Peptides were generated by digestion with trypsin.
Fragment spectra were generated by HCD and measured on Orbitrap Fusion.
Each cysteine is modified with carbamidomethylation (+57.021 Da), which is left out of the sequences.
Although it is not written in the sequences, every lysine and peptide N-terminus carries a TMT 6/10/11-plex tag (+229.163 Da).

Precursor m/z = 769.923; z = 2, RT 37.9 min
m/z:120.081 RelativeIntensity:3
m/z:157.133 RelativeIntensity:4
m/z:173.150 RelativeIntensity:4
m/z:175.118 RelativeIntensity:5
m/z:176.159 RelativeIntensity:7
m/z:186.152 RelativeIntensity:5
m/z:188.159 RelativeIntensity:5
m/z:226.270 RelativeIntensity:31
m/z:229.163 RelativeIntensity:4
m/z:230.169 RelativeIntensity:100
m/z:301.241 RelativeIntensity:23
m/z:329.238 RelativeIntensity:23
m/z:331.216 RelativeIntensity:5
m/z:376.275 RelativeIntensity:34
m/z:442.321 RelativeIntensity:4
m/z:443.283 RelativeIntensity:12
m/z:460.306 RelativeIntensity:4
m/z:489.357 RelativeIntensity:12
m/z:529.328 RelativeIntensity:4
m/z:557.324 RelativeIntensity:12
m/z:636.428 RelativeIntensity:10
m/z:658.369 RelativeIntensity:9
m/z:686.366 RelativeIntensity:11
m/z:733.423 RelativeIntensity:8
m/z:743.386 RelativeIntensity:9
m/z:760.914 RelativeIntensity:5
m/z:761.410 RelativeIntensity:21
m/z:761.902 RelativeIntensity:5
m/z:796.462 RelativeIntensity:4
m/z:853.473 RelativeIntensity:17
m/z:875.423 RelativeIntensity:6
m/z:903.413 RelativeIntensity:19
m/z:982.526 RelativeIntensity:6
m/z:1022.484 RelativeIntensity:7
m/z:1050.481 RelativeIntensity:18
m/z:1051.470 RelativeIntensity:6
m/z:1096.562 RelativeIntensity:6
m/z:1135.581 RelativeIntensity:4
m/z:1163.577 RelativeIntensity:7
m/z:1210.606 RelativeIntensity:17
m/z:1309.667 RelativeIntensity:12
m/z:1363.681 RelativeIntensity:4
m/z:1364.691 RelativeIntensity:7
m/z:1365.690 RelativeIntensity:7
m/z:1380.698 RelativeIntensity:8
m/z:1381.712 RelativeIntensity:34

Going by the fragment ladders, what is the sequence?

The neutral mass calculated from the precursor m/z 769.923 and charge 2+ is 1537.831 Da.

Start at 19.018 (water plus a proton) and follow the y series from the C-terminus:
y1 376.275: +357.257 = K(+229.16)
y2 489.357: +113.082 = L/I
y3 636.428: +147.071 = F
y4 796.462: +160.034 = C(+57.02)
y5 853.473: +57.011 = G
y6 982.526: +129.053 = E
y7 1096.562: +114.036 = N
y8 1210.606: +114.044 = N
Beyond the last y ion, up to the whole peptide (MH+): 328.23 = V with the terminal +229.16

b series, N-terminal end first, starting from the mass of a proton (1.007):
b1 329.238: +328.231 = V with the terminal +229.16
b2 443.283: +114.045 = N
b3 557.324: +114.041 = N
b4 686.366: +129.042 = E
b5 743.386: +57.020 = G
b6 903.413: +160.027 = C(+57.02)
b7 1050.481: +147.068 = F
b8 1163.577: +113.096 = L/I
Subtracting water and the last b ion from MH+: 357.25 = K(+229.16)

The spectrum is assigned to VNNEGCFIK, calculated mass 1537.833 Da. The steps do not tell L from I, so the letters chosen there are not shown by the ladders.

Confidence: confident
Peak annotations: immonium F 120.081 | whole tag 230.169 | a1 301.241 | b1 329.238 | y1 376.275 | b2 443.283 | y2 489.357 | a3 529.328 | b3 557.324 | y3 636.428 | a4 658.369 | b4 686.366 | b5 743.386 | p-H2O 2+ 760.914 | p-NH3 2+ 761.410 | y4 796.462 | y5 853.473 | a6 875.423 | b6 903.413 | y6 982.526 | a7 1022.484 | b7 1050.481 | y7 1096.562 | a8 1135.581 | b8 1163.577 | y8 1210.606